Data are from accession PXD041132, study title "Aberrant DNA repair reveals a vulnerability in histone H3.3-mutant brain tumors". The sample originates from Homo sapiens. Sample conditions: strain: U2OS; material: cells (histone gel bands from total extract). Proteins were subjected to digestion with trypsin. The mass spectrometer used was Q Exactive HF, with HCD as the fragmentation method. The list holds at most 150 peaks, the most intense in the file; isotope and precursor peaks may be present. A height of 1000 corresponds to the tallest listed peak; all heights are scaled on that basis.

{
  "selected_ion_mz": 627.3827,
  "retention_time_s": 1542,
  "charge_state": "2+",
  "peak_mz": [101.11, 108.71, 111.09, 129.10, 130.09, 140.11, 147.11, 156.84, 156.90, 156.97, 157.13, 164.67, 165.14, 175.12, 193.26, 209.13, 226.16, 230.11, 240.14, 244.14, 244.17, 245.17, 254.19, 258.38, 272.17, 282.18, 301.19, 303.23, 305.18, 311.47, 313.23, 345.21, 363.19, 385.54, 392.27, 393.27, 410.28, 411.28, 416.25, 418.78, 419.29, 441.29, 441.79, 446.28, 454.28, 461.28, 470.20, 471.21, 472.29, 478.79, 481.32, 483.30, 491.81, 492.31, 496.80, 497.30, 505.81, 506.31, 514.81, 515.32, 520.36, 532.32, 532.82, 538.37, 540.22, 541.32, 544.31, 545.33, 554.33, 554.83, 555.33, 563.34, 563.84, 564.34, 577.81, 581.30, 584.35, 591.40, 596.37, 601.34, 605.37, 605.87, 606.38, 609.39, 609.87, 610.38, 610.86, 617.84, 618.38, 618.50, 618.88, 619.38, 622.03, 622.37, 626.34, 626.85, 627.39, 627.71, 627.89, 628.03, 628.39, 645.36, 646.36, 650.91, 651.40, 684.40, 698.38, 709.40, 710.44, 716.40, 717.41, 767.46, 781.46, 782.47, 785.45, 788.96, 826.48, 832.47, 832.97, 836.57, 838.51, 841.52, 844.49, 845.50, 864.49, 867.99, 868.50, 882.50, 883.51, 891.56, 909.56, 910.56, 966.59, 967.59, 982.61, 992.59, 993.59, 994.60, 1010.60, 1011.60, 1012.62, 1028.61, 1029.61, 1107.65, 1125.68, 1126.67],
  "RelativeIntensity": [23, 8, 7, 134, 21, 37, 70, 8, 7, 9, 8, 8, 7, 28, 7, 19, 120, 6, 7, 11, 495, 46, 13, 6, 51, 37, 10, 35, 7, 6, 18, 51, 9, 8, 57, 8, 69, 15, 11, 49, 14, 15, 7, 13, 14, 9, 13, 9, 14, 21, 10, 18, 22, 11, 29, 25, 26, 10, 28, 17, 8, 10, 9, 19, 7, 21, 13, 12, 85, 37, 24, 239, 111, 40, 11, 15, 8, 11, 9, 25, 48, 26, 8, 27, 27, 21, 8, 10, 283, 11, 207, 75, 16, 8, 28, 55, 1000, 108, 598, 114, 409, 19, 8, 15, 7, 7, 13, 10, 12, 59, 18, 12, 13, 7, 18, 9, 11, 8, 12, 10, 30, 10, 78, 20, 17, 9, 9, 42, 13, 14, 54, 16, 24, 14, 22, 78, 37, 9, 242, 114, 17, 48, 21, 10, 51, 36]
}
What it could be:
#1 KPK(+56.03)KATGAATPK	high, 90%
PTMs: propionylation on K3; Formula: C56H100N16O16; Precursor mass error: +0.4 ppm; Backbone bonds with an ion: 10 of 11; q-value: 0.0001; From protein: Histone H1.4 (H1-4, P10412); Protein positions: 137-148; Precursor neutral mass: 1252.751 Da
Peaks accounted for:
a1	101.11
y1-18	129.10
y1-17	130.09
y1	147.11
b2-17	209.13
b2	226.16
ATG internal	230.11
y2	244.17
y2 M+1	245.17
PK(+56.03)-28 internal	254.19
PK(+56.03) internal	282.18
KAT internal	301.19
K(+56.03)K internal	313.23
y3	345.21
b3-18	392.27
b3-18 M+1	393.27
b3	410.28
b3 M+1	411.28
y4	416.25
b9-18^2	446.28
PK(+56.03)KA internal	481.32
b10-18^2	496.80
b10-18^2 M+1	497.30
b10^2	505.81
b10^2 M+1	506.31
y10^2	514.81
y10^2 M+1	515.32
b4-18	520.36
b4	538.37
y6	544.31
b11-18^2	545.33
b11^2	554.33
b11^2 M+1	554.83
b11^2 M+2	555.33
y11^2	563.34
y11^2 M+1	563.84
y11^2 M+2	564.34
b5-18	591.40
parent-18^2	618.38
parent-18^2 M+1	618.88
parent-18^2 M+2	619.38
parent^2	627.39
parent^2 M+1	627.89
parent^2 M+2	628.39
y7	645.36
y7 M+1	646.36
y8-18	698.38
y8	716.40
y9-18	826.48
b8	838.51
y9	844.49
y9 M+1	845.50
b9-18	891.56
b9	909.56
b9 M+1	910.56
a10	982.61
b10-18	992.59
b10-18 M+1	993.59
b10-18 M+2	994.60
b10	1010.60
b10 M+1	1011.60
y10	1028.61
y10 M+1	1029.61
b11	1107.65
y11	1125.68